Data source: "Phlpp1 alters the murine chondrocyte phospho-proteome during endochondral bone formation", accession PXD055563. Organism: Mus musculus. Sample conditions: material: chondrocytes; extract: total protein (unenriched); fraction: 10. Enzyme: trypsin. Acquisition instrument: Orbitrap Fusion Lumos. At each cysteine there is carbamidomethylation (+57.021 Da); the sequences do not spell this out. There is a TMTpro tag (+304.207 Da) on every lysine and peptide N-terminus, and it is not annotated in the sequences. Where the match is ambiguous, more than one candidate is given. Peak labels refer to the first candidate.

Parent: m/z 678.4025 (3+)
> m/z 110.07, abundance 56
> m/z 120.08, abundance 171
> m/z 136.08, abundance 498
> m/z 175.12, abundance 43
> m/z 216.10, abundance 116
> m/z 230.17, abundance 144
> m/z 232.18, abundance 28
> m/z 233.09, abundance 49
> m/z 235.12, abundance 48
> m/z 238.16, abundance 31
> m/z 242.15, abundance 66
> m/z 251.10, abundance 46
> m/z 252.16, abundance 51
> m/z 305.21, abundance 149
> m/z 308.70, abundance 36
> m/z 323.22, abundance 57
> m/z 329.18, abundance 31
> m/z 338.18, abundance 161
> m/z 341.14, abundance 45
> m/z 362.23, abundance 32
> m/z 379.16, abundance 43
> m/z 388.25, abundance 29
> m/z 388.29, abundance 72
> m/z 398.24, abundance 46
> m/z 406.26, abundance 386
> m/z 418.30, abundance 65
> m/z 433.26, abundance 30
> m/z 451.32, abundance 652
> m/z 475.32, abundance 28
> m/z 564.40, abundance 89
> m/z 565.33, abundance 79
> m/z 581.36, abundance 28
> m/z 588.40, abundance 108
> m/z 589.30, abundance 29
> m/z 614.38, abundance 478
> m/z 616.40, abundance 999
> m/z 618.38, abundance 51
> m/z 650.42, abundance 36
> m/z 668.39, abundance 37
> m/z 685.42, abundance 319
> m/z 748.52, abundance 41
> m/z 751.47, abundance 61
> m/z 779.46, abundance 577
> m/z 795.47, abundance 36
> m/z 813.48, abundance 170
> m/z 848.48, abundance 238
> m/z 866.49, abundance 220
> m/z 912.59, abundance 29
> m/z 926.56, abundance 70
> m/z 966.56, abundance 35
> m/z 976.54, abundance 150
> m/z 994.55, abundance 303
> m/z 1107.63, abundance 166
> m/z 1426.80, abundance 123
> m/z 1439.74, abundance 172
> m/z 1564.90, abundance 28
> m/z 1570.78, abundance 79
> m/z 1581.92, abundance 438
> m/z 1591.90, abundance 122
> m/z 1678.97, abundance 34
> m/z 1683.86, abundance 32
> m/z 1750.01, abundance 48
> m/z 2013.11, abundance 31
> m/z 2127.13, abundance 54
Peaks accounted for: y1 +K = 451.32, y2 +Y = 614.38, y3 +A = 685.42, y4 +Q = 813.48, y5 +L = 926.56, b1 +T = 406.26, b3 +PL = 616.40, b4 +Y = 779.46, b5 +S = 866.49, b6 +Q = 994.55, b7 +L = 1107.63, y3-17 = 668.39, y4-18 = 795.47, b5-18 = 848.48, b6-18 = 976.54, a2 = 475.32, a3 = 588.40, a4 = 751.47, a6 = 966.56, internal SQ = 216.10, internal YS-18 = 233.09, internal QL = 242.15, internal YS = 251.10, internal SQL = 329.18, internal YSQ = 379.16, internal PLYSQ = 589.30, imm Y = 136.08, intact tag = 305.21
Sequences that fit:
- TPLYSQLLQAYK (almost certain)
Formula: C83[13C]14H155N17[15N]4O25; Precursor mass error: +0.1 ppm; Bonds covered: 10 of 11; Source protein: Mediator of RNA polymerase II transcription subunit 27 (Med27, Q9DB40); Protein positions: 101-112; Taxon: Mus musculus; Neutral mass: 2032.186 Da; Residues the ladder does not order: P2-L3